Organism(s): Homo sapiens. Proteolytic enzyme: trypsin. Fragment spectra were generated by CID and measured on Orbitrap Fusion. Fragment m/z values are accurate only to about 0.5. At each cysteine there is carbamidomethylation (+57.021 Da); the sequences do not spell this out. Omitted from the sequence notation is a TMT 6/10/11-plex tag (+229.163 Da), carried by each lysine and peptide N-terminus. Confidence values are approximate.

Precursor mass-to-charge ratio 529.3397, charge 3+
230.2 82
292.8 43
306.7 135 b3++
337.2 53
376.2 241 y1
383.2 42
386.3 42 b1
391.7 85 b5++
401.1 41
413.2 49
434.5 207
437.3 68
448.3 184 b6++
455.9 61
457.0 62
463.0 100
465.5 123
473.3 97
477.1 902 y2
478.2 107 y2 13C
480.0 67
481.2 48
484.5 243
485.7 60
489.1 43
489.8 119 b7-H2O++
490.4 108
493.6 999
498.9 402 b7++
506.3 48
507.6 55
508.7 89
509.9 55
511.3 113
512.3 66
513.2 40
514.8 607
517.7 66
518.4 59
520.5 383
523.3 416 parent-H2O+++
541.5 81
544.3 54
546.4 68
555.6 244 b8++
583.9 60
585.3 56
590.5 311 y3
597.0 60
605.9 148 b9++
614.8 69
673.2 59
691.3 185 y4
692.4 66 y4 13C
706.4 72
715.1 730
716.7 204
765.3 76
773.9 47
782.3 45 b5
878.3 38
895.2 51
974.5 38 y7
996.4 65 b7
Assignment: RPELGLTLTK
Probability: 0.99
Alternatives: none found
Elemental formula: C66[13C]8H130N16[15N]2O19; Error: +0.3 ppm; Explained intensity: 39%; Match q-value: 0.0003; Order not shown by the fragments: P2-E3, L4-G5